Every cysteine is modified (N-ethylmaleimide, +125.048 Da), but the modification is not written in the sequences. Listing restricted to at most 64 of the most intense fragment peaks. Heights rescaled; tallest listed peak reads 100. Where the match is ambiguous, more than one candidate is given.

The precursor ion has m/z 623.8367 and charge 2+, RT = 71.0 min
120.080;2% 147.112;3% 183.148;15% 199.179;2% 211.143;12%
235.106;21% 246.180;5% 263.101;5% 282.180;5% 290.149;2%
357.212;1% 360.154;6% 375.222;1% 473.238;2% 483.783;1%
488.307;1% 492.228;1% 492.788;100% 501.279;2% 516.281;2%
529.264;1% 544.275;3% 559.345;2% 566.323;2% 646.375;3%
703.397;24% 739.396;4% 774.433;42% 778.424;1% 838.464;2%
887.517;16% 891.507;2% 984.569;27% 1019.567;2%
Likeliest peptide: DFPLAGSALEVK
Posterior probability: 99%
Mods: none | Formula: C57H91N13O18 | Calculated monoisotopic mass: 1245.6605 Da | Error: -1.3 ppm | Cleavages seen: 11 of 11 | Precursor neutral mass: 1245.659 Da
Ion assignments: 147.11 y1; 246.18 y2; 375.22 y3; 488.31 y4; 559.35 y5; 646.38 y6; 703.40 y7; 774.43 y8; 887.52 y9; 984.57 y10; 492.79 y10^2; 566.32 y11^2; 263.10 b2; 360.15 b3; 473.24 b4; 544.28 b5; 357.21 y3-H2O; 483.78 y10-H2O^2; 235.11 a2; 516.28 a5; 183.15 internal-PL-CO; 211.14 internal-PL; 282.18 internal-PLA; 120.08 imm(F)

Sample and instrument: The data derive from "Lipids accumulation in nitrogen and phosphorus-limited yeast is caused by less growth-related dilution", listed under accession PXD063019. Species in the dataset: Yarrowia lipolytica and Rhodotorula toruloides. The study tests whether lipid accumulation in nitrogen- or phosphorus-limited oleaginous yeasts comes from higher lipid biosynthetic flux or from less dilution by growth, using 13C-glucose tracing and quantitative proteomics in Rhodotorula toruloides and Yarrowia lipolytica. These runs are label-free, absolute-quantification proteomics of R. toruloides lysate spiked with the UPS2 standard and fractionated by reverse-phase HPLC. Sample details: strain: IFO0880; material: cells; method: label-free data-dependent acquisition, Orbitrap Fusion Lumos. The protein sample was treated with trypsin for digestion. Fragmentation: HCD.